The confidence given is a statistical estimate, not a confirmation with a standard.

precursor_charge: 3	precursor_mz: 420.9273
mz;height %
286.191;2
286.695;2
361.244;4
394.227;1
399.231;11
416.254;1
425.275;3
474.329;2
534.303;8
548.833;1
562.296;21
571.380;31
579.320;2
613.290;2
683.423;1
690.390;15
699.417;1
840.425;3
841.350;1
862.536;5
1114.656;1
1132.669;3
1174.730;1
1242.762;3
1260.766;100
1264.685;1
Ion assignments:
mz,ion
361.244,y2 +K[+86.0368]K
474.329,y3 +I
571.380,y4 +P
286.191,y4^2+
862.536,y6 +YK
399.231,b3 +RLE
562.296,b4 +Y
690.390,b5 +K
394.227,b6^2+ +P
1114.656,b8 +IK[+86.0368]
548.833,b8-H2O^2+
534.303,a4
1260.766,precursor
425.275,internal-PIK[+86.0368]
Best match: RLEYKPIK[+86.0368]K
Reliability: 85%
Modifications: hydroxyisobutyrylation on K8 | Chemical formula: C59H101N15O15 | Calculated mass: 1259.7602 Da | Precursor mass error: -0.1 ppm | Matched intensity: 90% | Bonds covered: 6 of 8 | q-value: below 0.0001 | Neutral mass: 1259.760 Da | Order not fixed by the main ion series: R1-E3

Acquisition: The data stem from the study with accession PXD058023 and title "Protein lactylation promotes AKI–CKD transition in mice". The sample was sourced from Mus musculus. Experimental condition: material: kidney. Digestion protease: trypsin. MS used: timsTOF Pro. These are deconvoluted peaks, so an ion of higher charge, the precursor included, can appear at its 1+ m/z.